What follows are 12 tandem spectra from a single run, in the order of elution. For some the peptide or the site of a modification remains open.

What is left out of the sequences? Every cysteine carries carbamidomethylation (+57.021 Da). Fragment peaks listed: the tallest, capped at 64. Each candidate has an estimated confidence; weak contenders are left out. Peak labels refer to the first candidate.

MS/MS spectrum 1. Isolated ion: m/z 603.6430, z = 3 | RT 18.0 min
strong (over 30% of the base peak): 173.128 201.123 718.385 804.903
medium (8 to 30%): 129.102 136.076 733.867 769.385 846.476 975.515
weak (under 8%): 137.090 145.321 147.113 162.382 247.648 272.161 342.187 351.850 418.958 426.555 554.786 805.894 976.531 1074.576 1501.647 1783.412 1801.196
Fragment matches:
mz,ion
147.113,y1+
718.385,y6+
846.476,y7+
975.515,y8+
733.867,y13++
769.385,y14++
804.903,y15++
201.123,b2+
272.161,b3+
129.102,y1-H2O+
173.128,a2+
136.076,immonium Y
Plausible peptides:
- SLAAGGYDVEKN[+0.9840]NSRVK - 50%
- SLAAGGYDVEKNN[+0.9840]SRVK - 25%
- SLAAGGYDVEKNNSR[+0.9840]VK - 20%
Precursor neutral mass: 1807.907 Da

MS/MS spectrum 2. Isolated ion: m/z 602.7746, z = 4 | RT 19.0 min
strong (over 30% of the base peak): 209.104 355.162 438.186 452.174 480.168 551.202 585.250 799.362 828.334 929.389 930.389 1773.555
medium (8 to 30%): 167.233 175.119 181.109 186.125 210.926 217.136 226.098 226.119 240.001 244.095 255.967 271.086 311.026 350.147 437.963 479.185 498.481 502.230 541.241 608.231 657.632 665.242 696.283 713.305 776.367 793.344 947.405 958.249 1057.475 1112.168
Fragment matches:
mz,ion
438.186,y3+
585.250,y4+
713.305,y5+
828.334,y6+
929.389,y7+
1057.475,y8+
799.362,y12++
696.283,y5-NH3+
271.086,b2-H2O+
479.185,b4-H2O+
480.168,b4-NH3+
551.202,b5-NH3+
608.231,b6-NH3+
665.242,b7-NH3+
793.344,b8-NH3+
181.109,internal AH-CO
209.104,internal AH
226.119,internal PQ
355.162,internal PQE
541.241,internal PQEW
930.389,y7+ isotope
Plausible peptides:
- QCAHAGGKPQEWKTDQFCMK at M+1 - 90%
Backbone bonds with an ion: 7 of 19
Precursor neutral mass: 2407.069 Da (M+1 peak)

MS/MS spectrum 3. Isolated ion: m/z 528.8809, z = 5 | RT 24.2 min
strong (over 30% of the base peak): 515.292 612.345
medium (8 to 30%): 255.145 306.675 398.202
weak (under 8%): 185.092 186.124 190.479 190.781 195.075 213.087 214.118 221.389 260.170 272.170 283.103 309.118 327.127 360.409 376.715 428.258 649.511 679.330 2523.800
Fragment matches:
mz,ion
272.170,y2+
186.124,y3++
428.258,y4+
515.292,y5+
612.345,y6+
306.675,y6++
255.145,y2-NH3+
213.087,b2-H2O+
327.127,b3-H2O+
185.092,internal PS
214.118,internal NV
Plausible peptides:
- ETNVLLNPAKHGGEQTSHIPSGVPR at M+2 - 60%
Precursor neutral mass: 2639.368 Da (M+2 peak)

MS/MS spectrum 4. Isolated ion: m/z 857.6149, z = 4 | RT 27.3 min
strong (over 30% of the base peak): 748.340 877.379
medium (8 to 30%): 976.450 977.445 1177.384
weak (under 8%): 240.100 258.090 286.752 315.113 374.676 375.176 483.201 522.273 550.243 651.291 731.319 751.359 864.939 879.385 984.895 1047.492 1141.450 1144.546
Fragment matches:
mz,ion
550.243,y4+
651.291,y5+
748.340,y6+
374.676,y6++
877.379,y7+
976.450,y8+
1047.492,y9+
1144.546,y10+
1177.384,b10+
1141.450,b20++
731.319,y6-NH3+
258.090,internal CP
315.113,internal PCG
483.201,internal PCGPA
522.273,internal KVYM
375.176,y6++ isotope
Plausible peptides:
- STDGECEHTCPATKVYMPCGPAVEPTCNTR at M+2 - 90%
Backbone bonds with an ion: 8 of 29
Precursor neutral mass: 3426.430 Da (M+2 peak)

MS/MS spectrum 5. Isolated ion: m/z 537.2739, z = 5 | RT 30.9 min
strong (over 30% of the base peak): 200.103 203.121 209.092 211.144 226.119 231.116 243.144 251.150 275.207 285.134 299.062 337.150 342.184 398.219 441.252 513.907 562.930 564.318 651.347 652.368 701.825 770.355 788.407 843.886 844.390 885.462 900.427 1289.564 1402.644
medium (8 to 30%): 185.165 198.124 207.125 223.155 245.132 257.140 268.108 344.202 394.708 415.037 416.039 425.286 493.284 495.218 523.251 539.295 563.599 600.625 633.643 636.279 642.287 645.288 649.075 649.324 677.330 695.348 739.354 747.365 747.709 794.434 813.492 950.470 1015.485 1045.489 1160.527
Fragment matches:
mz,ion
275.207,y2+
493.284,y4+
564.318,y5+
651.347,y6+
788.407,y7+
394.708,y7++
885.462,y8+
1045.489,y9+
523.251,y9++
1160.527,y10+
1289.564,y11+
645.288,y11++
1402.644,y12+
701.825,y12++
770.355,y13++
513.907,y13+++
843.886,y14++
562.930,y14+++
900.427,y15++
600.625,y15+++
633.643,y16+++
1015.485,y17++
677.330,y17+++
747.365,y19+++
200.103,b2+
539.295,b5+
652.368,b6+
636.279,y11-H2O++
203.121,internal MV-CO
211.144,internal PL
223.155,internal HL-CO
231.116,internal MV
243.144,internal NK
245.132,internal LM
251.150,internal HL
257.140,internal FH-CO
285.134,internal FH
342.184,internal PLM
344.202,internal LMV
398.219,internal IFH
441.252,internal PLMV
495.218,internal HLED
844.390,y14++ isotope
Plausible peptides:
- AQNKPLMVIFHLEDCPHSASMKK at M+1 - 99%
Backbone bonds with an ion: 18 of 22
Precursor neutral mass: 2681.333 Da (M+1 peak)

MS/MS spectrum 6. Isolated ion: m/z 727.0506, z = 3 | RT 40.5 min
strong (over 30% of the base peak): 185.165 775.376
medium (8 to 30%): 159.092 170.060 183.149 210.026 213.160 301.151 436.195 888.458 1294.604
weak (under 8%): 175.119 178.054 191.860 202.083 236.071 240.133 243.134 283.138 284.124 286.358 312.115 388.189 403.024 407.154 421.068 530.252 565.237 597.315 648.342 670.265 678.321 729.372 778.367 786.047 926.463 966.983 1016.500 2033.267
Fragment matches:
mz,ion
175.119,y1+
436.195,y3+
565.237,y4+
678.321,y5+
775.376,y6+
388.189,y6++
888.458,y7+
1016.500,y8+
1294.604,y10+
213.160,b2+
185.165,a2+
202.083,internal NS
243.134,internal LE
283.138,internal VNS-H2O
301.151,internal VNS
407.154,internal DYQ
Plausible peptides:
- LVNSVLEKDYQLPLETCR at M+2 - 98%
Backbone bonds with an ion: 9 of 17
Precursor neutral mass: 2178.130 Da (M+2 peak)

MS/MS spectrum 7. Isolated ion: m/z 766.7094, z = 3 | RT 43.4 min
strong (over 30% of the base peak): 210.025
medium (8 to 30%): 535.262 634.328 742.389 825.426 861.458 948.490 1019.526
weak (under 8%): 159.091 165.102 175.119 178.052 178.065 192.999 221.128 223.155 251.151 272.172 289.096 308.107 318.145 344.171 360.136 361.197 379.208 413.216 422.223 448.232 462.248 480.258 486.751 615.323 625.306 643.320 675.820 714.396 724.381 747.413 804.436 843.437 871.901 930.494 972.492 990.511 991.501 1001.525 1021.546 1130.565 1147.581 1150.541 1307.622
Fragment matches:
mz,ion
175.119,y1+
361.197,y2+
448.232,y3+
535.262,y4+
634.328,y5+
747.413,y6+
804.436,y7+
861.458,y8+
948.490,y9+
1019.526,y10+
1147.581,y11+
1307.622,y12+
251.151,b2+
379.208,b3+
480.258,b4+
643.320,b5+
742.389,b6+
843.437,b7+
422.223,b7++
990.511,b8+
1150.541,b9+
344.171,y2-NH3+
1001.525,y10-H2O+
1130.565,y11-NH3+
462.248,b4-H2O+
625.306,b5-H2O+
724.381,b6-H2O+
825.426,b7-H2O+
413.216,b7-H2O++
972.492,b8-H2O+
486.751,b8-H2O++
223.155,a2+
615.323,a5+
714.396,a6+
289.096,internal CQ
308.107,internal FC
360.136,internal CQA
159.091,immonium W
Plausible peptides:
- HLQTYVTFCQASGGLVSSWR at M+1 - 99%
Backbone bonds with an ion: 18 of 19
Precursor neutral mass: 2297.106 Da (M+1 peak)

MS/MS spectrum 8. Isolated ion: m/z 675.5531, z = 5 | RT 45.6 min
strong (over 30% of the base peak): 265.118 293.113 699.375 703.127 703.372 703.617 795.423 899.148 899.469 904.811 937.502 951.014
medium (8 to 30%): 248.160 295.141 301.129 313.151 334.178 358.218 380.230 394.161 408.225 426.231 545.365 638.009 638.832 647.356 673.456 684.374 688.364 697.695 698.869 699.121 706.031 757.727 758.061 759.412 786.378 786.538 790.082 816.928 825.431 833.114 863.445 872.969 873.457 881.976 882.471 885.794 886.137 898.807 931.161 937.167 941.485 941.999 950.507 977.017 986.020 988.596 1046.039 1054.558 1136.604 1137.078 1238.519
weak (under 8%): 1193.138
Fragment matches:
mz,ion
358.218,y5++
825.431,y13++
881.976,y14++
950.507,y15++
986.020,y16++
1054.558,y17++
703.372,y17+++
757.727,y18+++
795.423,y19+++
833.114,y20+++
885.794,y22+++
904.811,y23+++
937.167,y24+++
334.178,b3+
759.412,y12-NH3++
816.928,y13-NH3++
872.969,y14-H2O++
873.457,y14-NH3++
941.485,y15-H2O++
941.999,y15-NH3++
977.017,y16-H2O++
1046.039,y17-NH3++
313.151,internal TPGG
394.161,internal YET
758.061,y18+++ isotope
882.471,y14++ isotope
937.502,y24+++ isotope
951.014,y15++ isotope
Plausible peptides:
- GIYETPGGTILYHAHLDIETFTLDREVRR at M+1 - 90%
Backbone bonds with an ion: 13 of 28
Protein match: Argininosuccinate synthase (ASSY, B5XAP9)
Taxon: Salmo salar
Precursor neutral mass: 3372.729 Da (M+1 peak)

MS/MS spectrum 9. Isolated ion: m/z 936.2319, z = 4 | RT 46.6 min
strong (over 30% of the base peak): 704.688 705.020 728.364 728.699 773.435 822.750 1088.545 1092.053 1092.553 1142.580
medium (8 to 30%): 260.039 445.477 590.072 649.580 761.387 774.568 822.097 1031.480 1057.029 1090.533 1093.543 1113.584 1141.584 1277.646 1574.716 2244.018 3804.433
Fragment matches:
mz,ion
773.435,y7+
1088.545,y10+
1113.584,b11+
704.688,b20+++
1092.053,b21++
728.364,b21+++
1141.584,b22++
761.387,b22+++
705.020,b20+++ isotope
728.699,b21+++ isotope
1092.553,b21++ isotope
Plausible peptides:
- ATGGRIITVEDHYREGGLGEAVLSAVGEEPGIMVTR at M+2 - 60%
Precursor neutral mass: 3740.898 Da (M+2 peak)

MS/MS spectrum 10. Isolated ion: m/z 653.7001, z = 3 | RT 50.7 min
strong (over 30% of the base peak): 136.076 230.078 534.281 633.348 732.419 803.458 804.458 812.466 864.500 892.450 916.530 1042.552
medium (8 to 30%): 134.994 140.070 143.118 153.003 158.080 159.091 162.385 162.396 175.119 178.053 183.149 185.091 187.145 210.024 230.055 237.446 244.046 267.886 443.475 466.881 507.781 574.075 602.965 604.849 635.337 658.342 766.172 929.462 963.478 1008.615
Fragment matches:
mz,ion
175.119,y1+
534.281,y4+
633.348,y5+
732.419,y6+
803.458,y7+
916.530,y8+
864.500,y16++
929.462,b9+
1042.552,b10+
812.466,y15-NH3++
804.458,y7+ isotope
Plausible peptides:
- ETSGGLRDLLLAVVKCAR at M+1 - 90%
Backbone bonds with an ion: 8 of 17
Precursor neutral mass: 1958.078 Da (M+1 peak)

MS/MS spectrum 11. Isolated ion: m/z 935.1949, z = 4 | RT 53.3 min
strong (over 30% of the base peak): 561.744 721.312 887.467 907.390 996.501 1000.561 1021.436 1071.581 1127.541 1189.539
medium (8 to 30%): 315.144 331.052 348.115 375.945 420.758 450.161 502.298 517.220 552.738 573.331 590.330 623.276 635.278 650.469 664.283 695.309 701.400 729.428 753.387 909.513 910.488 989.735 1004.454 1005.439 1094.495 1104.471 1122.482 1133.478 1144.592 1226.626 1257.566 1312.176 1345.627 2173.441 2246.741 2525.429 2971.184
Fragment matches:
mz,ion
502.298,y4+
573.331,y5+
701.400,y6+
887.467,y7+
1000.561,y8+
1071.581,y9+
1127.541,y19++
1226.626,y21++
517.220,b4+
664.283,b5+
721.312,b6+
907.390,b7+
1021.436,b8+
1122.482,b9+
561.744,b9++
1189.539,b20++
1104.471,b9-H2O+
552.738,b9-H2O++
315.144,internal WQ
Plausible peptides:
- RCEAFGWNTYVVDGHDVEELCKALWQAQQVK at M+1 - 99%
Backbone bonds with an ion: 15 of 30
Precursor neutral mass: 3736.750 Da (M+1 peak)

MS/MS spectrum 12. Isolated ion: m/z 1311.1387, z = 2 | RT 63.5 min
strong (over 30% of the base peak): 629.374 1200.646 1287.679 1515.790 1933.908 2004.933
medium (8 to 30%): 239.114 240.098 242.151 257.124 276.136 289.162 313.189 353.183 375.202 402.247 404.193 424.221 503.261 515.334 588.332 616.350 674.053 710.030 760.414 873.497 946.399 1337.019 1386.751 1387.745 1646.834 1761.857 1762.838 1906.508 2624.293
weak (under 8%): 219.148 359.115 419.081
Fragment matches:
mz,ion
289.162,y2+
402.247,y3+
515.334,y4+
629.374,y5+
760.414,y6+
873.497,y7+
1200.646,y10+
1287.679,y11+
1386.751,y12+
1515.790,y13+
1646.834,y14+
1761.857,y15+
1933.908,y17+
2004.933,y18+
375.202,b3+
503.261,b4+
616.350,b5+
219.148,a2+
242.151,internal QL
257.124,internal QQ
276.136,internal FQ
313.189,internal QLA
404.193,internal FQQ
1387.745,y12+ isotope
Plausible peptides:
- VFQQLAGDDMEVSPTELMNILNR at M+1 - 99%
Backbone bonds with an ion: 16 of 22
Precursor neutral mass: 2620.263 Da (M+1 peak)

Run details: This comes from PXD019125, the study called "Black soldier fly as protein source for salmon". Taxon: Salmo salar. Skin mucus soluble protein (20 µg in PBS, pH 8 with ammonium bicarbonate) digested with trypsin overnight; nanoLC (Ultimate 3000) coupled to Q Exactive LC-MS/MS; MaxQuant label-free (MaxLFQ) quantification against salmon proteome. Experimental condition: material: skin mucus; time: 7 weeks of feeding. Proteins were subjected to digestion with trypsin. Measured on Q Exactive (HCD).